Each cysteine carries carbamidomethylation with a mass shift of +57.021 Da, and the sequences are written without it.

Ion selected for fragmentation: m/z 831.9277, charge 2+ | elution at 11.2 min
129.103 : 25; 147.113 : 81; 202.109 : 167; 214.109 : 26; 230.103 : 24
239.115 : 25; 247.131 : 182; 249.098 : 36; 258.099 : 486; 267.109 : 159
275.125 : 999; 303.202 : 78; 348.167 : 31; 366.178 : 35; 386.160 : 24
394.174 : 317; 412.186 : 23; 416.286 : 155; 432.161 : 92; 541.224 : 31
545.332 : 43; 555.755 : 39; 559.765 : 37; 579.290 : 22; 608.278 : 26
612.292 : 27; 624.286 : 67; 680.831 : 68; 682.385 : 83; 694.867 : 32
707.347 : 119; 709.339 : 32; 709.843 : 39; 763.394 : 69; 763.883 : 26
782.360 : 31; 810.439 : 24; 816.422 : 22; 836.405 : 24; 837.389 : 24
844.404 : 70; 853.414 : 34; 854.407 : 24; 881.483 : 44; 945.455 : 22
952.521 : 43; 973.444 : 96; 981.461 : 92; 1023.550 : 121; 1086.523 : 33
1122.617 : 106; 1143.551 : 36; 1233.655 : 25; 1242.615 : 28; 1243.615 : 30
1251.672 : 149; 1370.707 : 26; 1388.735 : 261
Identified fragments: 147.113 (y1) | 303.202 (y3) | 416.286 (y4) | 545.332 (y5) | 682.385 (y6) | 810.439 (y7) | 881.483 (y8) | 952.521 (y9) | 1023.550 (y10) | 1122.617 (y11) | 1251.672 (y12) | 1388.735 (y13) | 694.867 (y13 2+) | 763.394 (y14 2+) | 275.125 (b2) | 412.186 (b3) | 541.224 (b4) | 782.360 (b7) | 853.414 (b8) | 981.461 (b9) | 559.765 (b10 2+) | 624.286 (b11 2+) | 680.831 (b12 2+) | 709.339 (b13 2+) | 129.103 (y1-H2O) | 1233.655 (y12-H2O) | 1370.707 (y13-H2O) | 394.174 (b3-H2O) | 247.131 (a2) | 239.115 (internal-HE-CO) | 249.098 (internal-HE-H2O) | 267.109 (internal-HE) | 348.167 (internal-HEV-H2O) | 366.178 (internal-HEV) | 709.843 (b13 2+ iso1)
Best candidate: HHHEVAAAQHELGVK [secure]
Formula: C72H111N25O21; Theoretical neutral mass: 1661.8386 Da; Precursor error: +1.3 ppm

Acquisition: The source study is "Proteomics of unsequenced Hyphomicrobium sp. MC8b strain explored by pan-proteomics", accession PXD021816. The specimen is from Hyphomicrobium sp. MC8b. Cell pellets lysed in LDS buffer with bead beating; short SDS-PAGE, single gel band in-gel trypsin digestion; nanoLC C18 90-min gradient on Q Exactive HF, Top20 data-dependent HCD, label-free quantification. Recorded for this sample: strain: MC8b; material: cells; medium: mineral minimal medium; time: exponential phase; genome: PRJEB40967. The protein sample was treated with trypsin for digestion. The instrument was Q Exactive HF.